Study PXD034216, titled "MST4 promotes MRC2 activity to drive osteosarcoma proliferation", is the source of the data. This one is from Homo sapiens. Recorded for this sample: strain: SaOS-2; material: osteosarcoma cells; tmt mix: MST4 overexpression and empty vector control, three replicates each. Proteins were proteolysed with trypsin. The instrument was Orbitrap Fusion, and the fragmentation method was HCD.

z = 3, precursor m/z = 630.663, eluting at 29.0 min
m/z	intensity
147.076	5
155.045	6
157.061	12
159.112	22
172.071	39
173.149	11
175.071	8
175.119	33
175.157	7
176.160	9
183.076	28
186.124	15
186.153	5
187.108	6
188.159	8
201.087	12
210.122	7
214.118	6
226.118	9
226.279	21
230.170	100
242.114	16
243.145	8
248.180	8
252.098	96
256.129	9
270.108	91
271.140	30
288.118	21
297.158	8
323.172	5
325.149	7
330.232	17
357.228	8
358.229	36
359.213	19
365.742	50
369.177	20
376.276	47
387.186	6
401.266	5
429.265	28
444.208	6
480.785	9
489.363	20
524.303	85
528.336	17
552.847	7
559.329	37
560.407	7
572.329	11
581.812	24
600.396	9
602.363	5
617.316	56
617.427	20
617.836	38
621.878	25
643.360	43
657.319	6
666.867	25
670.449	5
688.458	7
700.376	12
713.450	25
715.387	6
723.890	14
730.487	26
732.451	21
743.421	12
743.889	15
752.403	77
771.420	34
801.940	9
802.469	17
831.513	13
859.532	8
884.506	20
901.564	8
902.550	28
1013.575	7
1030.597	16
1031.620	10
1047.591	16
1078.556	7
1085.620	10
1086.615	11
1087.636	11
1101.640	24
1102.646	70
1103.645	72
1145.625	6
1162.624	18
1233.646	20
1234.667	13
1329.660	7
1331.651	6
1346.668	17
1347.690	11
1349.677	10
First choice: (+42.01)-ASSVGNVADSTEPTK(+229.16)R
Confidence: very strong
PTMs: acetylation on the N-terminus and a TMT 6/10/11-plex tag on K15; Elemental formula: C75[13C]4H133N22[15N]O30; Calculated mass: 1888.9693 Da; Share of listed intensity explained: 38%; Backbone bonds with an ion: 11 of 15; Protein's organism: Homo sapiens; Residues whose order the peaks leave open: A1-S2, T11-E12, P13-K15
Ion assignments: y1 at 175.119; y4 at 730.487; y4++ at 365.742; y6++ at 480.785; y7 at 1047.591; y7++ at 524.303; y8 at 1162.624; y8++ at 581.812; y9 at 1233.646; y10++ at 666.867; y11++ at 723.890; y12++ at 752.403; y13++ at 801.940; b2 at 201.087; b3 at 288.118; b4 at 387.186; b5 at 444.208; b7 at 657.319; y4-NH3 at 713.450; y4-NH3++ at 357.228; y11-NH3++ at 715.387; y12-NH3++ at 743.889; b2-H2O at 183.076; b3-H2O at 270.108; b4-H2O at 369.177; internal VGN at 271.140; tag ion at 230.170